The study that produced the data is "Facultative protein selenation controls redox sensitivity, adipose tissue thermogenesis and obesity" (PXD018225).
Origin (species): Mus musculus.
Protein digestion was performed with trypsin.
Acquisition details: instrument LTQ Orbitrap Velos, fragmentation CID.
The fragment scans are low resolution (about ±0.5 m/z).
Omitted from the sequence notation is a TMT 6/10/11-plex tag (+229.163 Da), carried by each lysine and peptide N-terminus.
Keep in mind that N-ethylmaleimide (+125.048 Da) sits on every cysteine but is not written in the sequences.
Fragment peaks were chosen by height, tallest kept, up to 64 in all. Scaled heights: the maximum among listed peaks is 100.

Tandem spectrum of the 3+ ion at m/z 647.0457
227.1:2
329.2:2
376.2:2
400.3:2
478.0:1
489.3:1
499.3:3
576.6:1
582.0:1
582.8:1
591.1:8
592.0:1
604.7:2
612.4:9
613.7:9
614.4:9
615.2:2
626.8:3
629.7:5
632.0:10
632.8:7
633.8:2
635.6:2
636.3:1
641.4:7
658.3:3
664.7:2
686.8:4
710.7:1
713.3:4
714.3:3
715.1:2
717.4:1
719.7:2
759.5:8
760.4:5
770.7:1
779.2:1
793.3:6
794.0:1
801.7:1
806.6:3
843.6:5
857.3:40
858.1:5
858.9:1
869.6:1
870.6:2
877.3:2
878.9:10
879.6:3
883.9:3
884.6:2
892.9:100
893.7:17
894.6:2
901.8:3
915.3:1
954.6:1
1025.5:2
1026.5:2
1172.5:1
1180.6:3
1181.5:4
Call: VAVLFPTLRPGGFQAH - almost certain
Elemental formula: C89[13C]4H144N23[15N]O21; Precursor error: +5.7 ppm; Intensity explained: 55%; Cleavages seen: 8 of 15; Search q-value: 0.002; From protein: Sequestosome-1 (Sqstm1, Q64337); Protein's organism: Mus musculus; Termini: one end was not made by the enzyme; Stretches of unproven order: V1-A2, P6-R9, P10-F13
Annotation:
227.1:2 = ?
329.2:2 = ?
376.2:2 = ?
400.3:2 = b2
478.0:1 = ?
489.3:1 = ?
499.3:3 = b3
576.6:1 = ?
582.0:1 = ?
582.8:1 = ?
591.1:8 = y11²⁺
592.0:1 = ?
604.7:2 = ?
612.4:9 = b4
613.7:9 = b9²⁺
614.4:9 = ?
615.2:2 = ?
626.8:3 = ?
629.7:5 = ?
632.0:10 = ?
632.8:7 = ?
633.8:2 = ?
635.6:2 = ?
636.3:1 = ?
641.4:7 = ?
658.3:3 = ?
664.7:2 = ?
686.8:4 = ?
710.7:1 = ?
713.3:4 = y7
714.3:3 = ?
715.1:2 = ?
717.4:1 = ?
719.7:2 = ?
759.5:8 = b5
760.4:5 = ?
770.7:1 = ?
779.2:1 = ?
793.3:6 = b13²⁺
794.0:1 = ?
801.7:1 = ?
806.6:3 = ?
843.6:5 = ?
857.3:40 = b14²⁺
858.1:5 = ?
858.9:1 = ?
869.6:1 = ?
870.6:2 = ?
877.3:2 = ?
878.9:10 = ?
879.6:3 = ?
883.9:3 = ?
884.6:2 = ?
892.9:100 = b15²⁺
893.7:17 = ?
894.6:2 = ?
901.8:3 = ?
915.3:1 = ?
954.6:1 = ?
1025.5:2 = ?
1026.5:2 = ?
1172.5:1 = ?
1180.6:3 = y11
1181.5:4 = ?